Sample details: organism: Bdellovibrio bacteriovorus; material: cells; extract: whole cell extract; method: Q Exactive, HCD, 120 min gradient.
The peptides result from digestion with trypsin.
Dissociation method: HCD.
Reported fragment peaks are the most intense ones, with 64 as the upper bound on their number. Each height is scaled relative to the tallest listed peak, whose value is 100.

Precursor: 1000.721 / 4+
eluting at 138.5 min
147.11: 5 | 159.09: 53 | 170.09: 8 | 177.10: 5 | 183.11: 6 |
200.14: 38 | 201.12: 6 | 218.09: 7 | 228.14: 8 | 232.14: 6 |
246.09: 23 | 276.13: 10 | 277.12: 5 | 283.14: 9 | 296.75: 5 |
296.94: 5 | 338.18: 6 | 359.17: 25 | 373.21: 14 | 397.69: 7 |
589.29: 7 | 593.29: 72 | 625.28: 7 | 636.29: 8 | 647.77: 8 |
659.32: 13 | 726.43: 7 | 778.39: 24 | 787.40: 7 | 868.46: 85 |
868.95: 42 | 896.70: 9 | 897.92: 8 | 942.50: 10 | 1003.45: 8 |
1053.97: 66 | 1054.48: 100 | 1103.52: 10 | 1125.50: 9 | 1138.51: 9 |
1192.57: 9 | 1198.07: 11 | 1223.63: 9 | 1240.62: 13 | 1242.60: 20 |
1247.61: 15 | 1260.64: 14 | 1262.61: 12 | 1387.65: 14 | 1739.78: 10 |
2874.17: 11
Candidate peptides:
1. NMLTQAPSVFGLWATFEPNAFDGQDAHYLGQPGYEK, tentative, 60%
Fragment matches:
m/z 147.11: y(1) +K
m/z 593.29: y(5)
m/z 778.39: y(7) +GQ
m/z 1262.61: y(11)
m/z 1053.97: y(19)^2
m/z 246.09: b(2) +NM
m/z 359.17: b(3) +L
m/z 659.32: b(6) +TQA
m/z 1242.60: b(12)-17
m/z 218.09: a(2)
m/z 283.14: PNA internal
m/z 159.09: W immonium
m/z 1054.48: y(19)^2 isotope